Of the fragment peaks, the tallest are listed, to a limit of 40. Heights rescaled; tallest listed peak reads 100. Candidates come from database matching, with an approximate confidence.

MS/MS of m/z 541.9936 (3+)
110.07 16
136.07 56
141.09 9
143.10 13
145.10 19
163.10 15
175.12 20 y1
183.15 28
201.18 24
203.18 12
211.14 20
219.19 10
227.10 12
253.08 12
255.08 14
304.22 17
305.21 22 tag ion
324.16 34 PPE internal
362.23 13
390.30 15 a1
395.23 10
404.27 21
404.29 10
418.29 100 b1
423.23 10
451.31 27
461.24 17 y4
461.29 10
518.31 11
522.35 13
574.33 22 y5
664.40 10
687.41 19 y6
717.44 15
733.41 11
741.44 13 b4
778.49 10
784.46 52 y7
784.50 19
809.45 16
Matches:
  [iTRAQ8plex]-LPPEVPLITGQR: very high, 99%
Modifications: an iTRAQ 8-plex tag on the N-terminus | Molecular formula: C67[13C]7H126N19[15N]O20 | Share of listed intensity explained: 39% | Backbone bonds with an ion: 7 of 11 | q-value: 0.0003 | Protein: A-type ATP synthase subunit A (atpA, A0A097QSG0) | Protein positions: 202-213 | Precursor neutral mass: 1622.959 Da

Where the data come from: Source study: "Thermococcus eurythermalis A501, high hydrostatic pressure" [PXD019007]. The sample material stems from Thermococcus eurythermalis. Experimental condition: strain: A501; material: cells; medium: Thermococcales rich medium; genome: CP008887-CP008888. Digestion enzyme: trypsin. MS/MS acquired on TripleTOF 5600.